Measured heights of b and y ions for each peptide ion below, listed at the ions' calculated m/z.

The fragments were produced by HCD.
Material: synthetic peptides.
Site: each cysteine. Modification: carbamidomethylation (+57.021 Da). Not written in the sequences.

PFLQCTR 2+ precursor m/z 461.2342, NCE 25
175.12|0.022 y1
245.13|0.435 b2
276.17|0.020 y2
339.17|0.025 y5 2+
358.21|0.097 b3
412.71|0.044 y6 2+
436.20|0.113 y3
486.27|0.031 b4
564.26|0.385 y4
677.34|1.000 y5
824.41|0.596 y6

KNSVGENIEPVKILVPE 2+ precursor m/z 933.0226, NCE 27
148.06|0.010 y1
243.15|0.023 b2
245.11|0.831 y2
330.18|0.013 b3
344.18|0.093 y3
429.25|0.049 b4
486.27|0.008 b5
534.77|0.014 b10 2+
584.30|0.009 b11 2+
615.31|0.052 b6
648.35|0.028 b12 2+
690.39|0.007 y12 2+
704.89|0.246 b13 2+
729.35|0.038 b7
761.44|0.397 b14 2+
810.97|1.000 b15 2+
842.44|0.119 b8
859.50|0.030 b16 2+
894.57|0.026 y8
971.48|0.368 b9
1023.61|0.013 y9
1068.53|0.010 b10
1167.60|0.157 b11
1295.70|0.022 b12
1408.78|0.010 b13
1521.86|0.013 b14
1620.93|0.037 b15

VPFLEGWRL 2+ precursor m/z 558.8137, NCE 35
132.10|0.004 y1
197.13|0.209 b2
288.20|0.032 y2
344.20|0.070 b3
387.22|0.003 y6 2+
457.28|0.025 b4
460.75|0.005 y7 2+
474.28|0.038 y3
509.28|0.269 y8 2+
531.30|0.474 y4
586.32|0.008 b5
660.35|0.719 y5
773.43|1.000 y6
920.50|0.932 y7
1017.55|0.256 y8

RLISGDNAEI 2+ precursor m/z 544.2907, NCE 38
132.10|0.409 y1
261.14|0.023 y2
270.19|0.079 b2
321.68|0.006 b6 2+
332.18|0.004 y3
378.70|0.018 b7 2+
383.28|0.339 b3
414.22|0.173 b8 2+
470.31|0.152 b4
527.33|0.143 b5
642.36|0.948 b6
756.40|1.000 b7
827.44|0.382 b8
956.48|0.258 b9

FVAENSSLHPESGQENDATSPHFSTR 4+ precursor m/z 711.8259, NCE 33
175.12|0.108 y1
247.14|0.928 b2
276.17|0.059 y2
318.18|0.187 b3
324.17|0.242 y5 2+
363.20|0.287 y3
372.69|0.547 y6 2+
416.21|0.141 y7 2+
447.22|0.032 b4
466.73|0.121 y8 2+
493.24|0.062 b9 2+
502.25|0.201 y9 2+
510.27|0.353 y4
559.76|0.031 y10 2+
616.79|0.130 y11 2+
620.61|0.089 y17 3+
647.33|0.179 y5
666.30|0.091 y18 3+
681.31|0.053 y12 2+
733.00|0.024 y20 3+
744.38|1.000 y6
762.01|0.052 y21 3+
800.03|0.101 y22 3+
817.36|0.094 y15 2+
831.41|0.568 y7
843.04|0.068 y23 3+
866.72|0.333 y24 3+
921.40|0.092 b17 2+
930.41|0.467 y17 2+
932.46|0.565 y8
985.47|0.041 b9
998.94|0.088 y18 2+
1003.50|0.254 y9
1099.49|0.035 b21 2+
1118.52|0.161 y10
1142.51|0.033 y21 2+
1199.54|0.053 y22 2+
1232.57|0.129 y11
1361.61|0.061 y12

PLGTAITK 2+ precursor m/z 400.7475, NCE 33
147.11|0.244 y1
211.14|0.232 b2
248.16|0.571 y2
268.17|0.090 b3
361.24|0.168 y3
369.21|0.066 b4
432.28|0.110 y4
440.25|0.168 b5
533.33|0.064 y5
553.33|0.068 b6
590.35|1.000 y6
703.43|0.669 y7

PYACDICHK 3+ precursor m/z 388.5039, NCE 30
142.59|0.011 y2 2+
147.11|0.157 y1
222.60|0.042 y3 2+
261.12|0.458 b2
279.15|0.172 y4 2+
284.17|0.444 y2
332.16|0.349 b3
416.68|0.410 y6 2+
444.20|1.000 y3
452.19|0.292 y7 2+
492.19|0.148 b4
533.73|0.103 y8 2+
557.29|0.329 y4
607.22|0.417 b5
672.31|0.438 y5
832.34|0.412 y6
903.38|0.283 y7

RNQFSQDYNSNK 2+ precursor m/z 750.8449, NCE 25
147.11|0.193 y1
261.16|0.309 y2
271.15|0.046 b2
348.19|0.254 y3
399.21|0.097 b3
438.70|0.029 b7 2+
462.23|0.187 y4
520.23|0.024 b8 2+
546.28|0.246 b4
577.25|0.053 b9 2+
620.77|0.143 b10 2+
625.29|0.713 y5
633.31|0.125 b5
677.79|0.051 b11 2+
740.32|0.129 y6
761.37|0.289 b6
868.38|0.039 y7
876.40|1.000 b7
955.41|0.125 y8
1039.46|0.365 b8
1102.48|0.042 y9
1153.50|0.371 b9
1240.53|0.273 b10
1344.58|0.053 y11
1354.58|0.244 b11

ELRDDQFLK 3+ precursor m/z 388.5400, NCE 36
147.11|1.000 y1
260.20|0.542 y2
399.24|0.045 b3
407.27|0.122 y3
514.26|0.058 b4
629.29|0.213 b5
757.35|0.041 b6